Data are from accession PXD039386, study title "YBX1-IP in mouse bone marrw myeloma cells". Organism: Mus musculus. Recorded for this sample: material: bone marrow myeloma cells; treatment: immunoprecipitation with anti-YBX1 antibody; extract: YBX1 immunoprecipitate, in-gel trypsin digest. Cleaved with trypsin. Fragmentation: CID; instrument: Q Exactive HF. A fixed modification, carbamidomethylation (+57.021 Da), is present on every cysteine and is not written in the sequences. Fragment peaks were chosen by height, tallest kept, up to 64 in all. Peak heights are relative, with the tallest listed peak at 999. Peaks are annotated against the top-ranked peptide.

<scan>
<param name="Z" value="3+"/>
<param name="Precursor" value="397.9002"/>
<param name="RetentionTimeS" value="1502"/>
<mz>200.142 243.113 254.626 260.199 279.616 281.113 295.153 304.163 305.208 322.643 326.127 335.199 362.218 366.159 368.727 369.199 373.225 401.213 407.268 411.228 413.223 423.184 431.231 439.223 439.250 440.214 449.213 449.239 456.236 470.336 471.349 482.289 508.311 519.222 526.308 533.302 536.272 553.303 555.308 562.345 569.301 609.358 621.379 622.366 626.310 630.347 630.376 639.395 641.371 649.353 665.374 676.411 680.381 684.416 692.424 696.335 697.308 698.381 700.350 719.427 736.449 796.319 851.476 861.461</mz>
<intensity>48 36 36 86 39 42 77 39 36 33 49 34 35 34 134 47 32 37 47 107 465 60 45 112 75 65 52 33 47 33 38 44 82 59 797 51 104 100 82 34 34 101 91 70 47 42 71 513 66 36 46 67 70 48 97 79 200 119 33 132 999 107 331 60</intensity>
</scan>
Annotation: y3 at 413.223; y4 at 526.308; y5 at 639.395; y6 at 736.449; y6++ at 368.727; y7 at 851.476; b5 at 553.303; y2-NH3 at 295.153; y5-H2O at 621.379; y5-NH3 at 622.366; y6-NH3 at 719.427; b4-NH3 at 439.223; b5-NH3 at 536.272; b6-NH3 at 649.353; a2 at 200.142; int NIDP at 440.214
Ranking:
1. INIDPLITHR - secure
Modifications: none
Elemental formula: C53H90N16O15
Precursor error: +1.4 ppm
Intensity explained: 59%
Bonds covered: 5 of 9
Organism: Mus musculus
Precursor neutral mass: 1190.679 Da
Order taken from the database: I1-I3, T8-R10